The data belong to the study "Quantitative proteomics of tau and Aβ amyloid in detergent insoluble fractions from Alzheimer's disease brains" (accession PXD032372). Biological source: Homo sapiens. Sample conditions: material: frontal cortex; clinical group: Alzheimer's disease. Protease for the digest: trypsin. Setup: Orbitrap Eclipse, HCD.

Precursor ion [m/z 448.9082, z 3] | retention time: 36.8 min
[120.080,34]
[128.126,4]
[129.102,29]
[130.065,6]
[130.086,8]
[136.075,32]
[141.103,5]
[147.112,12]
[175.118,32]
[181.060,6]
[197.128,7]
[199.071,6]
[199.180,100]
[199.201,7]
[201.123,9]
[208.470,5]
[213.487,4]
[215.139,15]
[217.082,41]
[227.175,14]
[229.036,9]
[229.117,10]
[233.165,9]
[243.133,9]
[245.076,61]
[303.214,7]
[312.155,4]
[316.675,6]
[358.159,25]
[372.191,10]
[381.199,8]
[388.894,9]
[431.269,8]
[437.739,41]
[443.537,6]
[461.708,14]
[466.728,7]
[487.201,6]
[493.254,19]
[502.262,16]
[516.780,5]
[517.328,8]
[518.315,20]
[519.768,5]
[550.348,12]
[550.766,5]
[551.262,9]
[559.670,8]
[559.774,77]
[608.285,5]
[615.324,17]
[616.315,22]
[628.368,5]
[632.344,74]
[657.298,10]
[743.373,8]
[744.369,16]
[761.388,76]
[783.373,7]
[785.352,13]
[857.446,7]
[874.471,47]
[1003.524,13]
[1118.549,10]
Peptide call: LIDELENSQKR - almost certain, 99%
Modified residues: none
Molecular formula: C56H97N17O21
Theoretical neutral mass: 1343.7045 Da
Error: -1.3 ppm
Share of listed intensity explained: 72%
Bond coverage: 9 of 10
Organism: Homo sapiens
Precursor neutral mass: 1343.703 Da
Peaks accounted for: 175.118 is y1, 199.180 is a2, 201.123 is int ID-CO, 215.139 is int EL-CO, 217.082 is int DE-CO, 227.175 is b2, 229.117 is int ID, 243.133 is int EL, 245.076 is int DE, 303.214 is y2, 316.675 is y5^2, 358.159 is int IDE, 372.191 is y6-H2O^2, 381.199 is y6^2, 431.269 is y3, 437.739 is y7^2, 487.201 is int DELE, 493.254 is y8-H2O^2, 502.262 is y8^2, 550.766 is y9-H2O^2, 551.262 is y9-NH3^2, 559.774 is y9^2, 615.324 is y5-NH3, 616.315 is y10^2, 632.344 is y5, 743.373 is y6-H2O, 744.369 is y6-NH3, 761.388 is y6, 857.446 is y7-NH3, 874.471 is y7, 1003.524 is y8, 1118.549 is y9